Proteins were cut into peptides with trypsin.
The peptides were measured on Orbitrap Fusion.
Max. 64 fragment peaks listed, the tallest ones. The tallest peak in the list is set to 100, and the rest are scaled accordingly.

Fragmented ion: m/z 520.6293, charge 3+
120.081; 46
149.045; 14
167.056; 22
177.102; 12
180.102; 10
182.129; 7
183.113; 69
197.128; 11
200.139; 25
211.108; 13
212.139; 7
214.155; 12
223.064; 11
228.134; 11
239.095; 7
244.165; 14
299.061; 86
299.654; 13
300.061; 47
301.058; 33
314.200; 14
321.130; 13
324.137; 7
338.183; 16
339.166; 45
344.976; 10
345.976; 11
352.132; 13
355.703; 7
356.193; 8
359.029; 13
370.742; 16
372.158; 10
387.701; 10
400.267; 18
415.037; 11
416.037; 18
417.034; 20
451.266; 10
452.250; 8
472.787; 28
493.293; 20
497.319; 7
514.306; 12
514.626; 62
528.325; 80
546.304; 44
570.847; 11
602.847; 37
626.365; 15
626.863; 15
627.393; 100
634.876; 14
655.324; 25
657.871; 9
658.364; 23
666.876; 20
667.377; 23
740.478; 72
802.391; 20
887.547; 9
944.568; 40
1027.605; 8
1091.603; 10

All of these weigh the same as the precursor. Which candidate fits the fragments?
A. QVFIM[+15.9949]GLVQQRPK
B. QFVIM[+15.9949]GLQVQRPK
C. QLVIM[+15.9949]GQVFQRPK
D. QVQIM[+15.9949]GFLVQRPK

D = QVQIM[+15.9949]GFLVQRPK. How many b and y ions does each candidate match? 5 for A, 5 for B, 4 for C and 16 for D.

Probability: 99%
Assigned peaks: 120.081 Imm-F | 200.139 a2+ | 211.108 b2-NH3+ | 228.134 b2+ | 244.165 y2+ | 314.200 y5++ | 338.183 b3-H2O+ | 339.166 b3-NH3+ | 352.132 int(M[+15.9949]GF) | 356.193 b3+ | 370.742 y6++ | 400.267 y3+ | 451.266 b4-H2O+ | 452.250 b4-NH3+ | 472.787 y8++ | 497.319 int(LVQR) | 514.306 y9-CH4SO++ | 514.626 precursor-H2O+++ | 528.325 y4+ | 546.304 y9++ | 570.847 y10-CH4SO++ | 602.847 y10++ | 627.393 y5+ | 634.876 y11-CH4SO++ | 655.324 b6-H2O+ | 658.364 y11-NH3++ | 666.876 y11++ | 667.377 y11++ iso1 | 740.478 y6+ | 802.391 b7-H2O+ | 887.547 y7+ | 944.568 y8+ | 1027.605 y9-CH4SO+ | 1091.603 y9+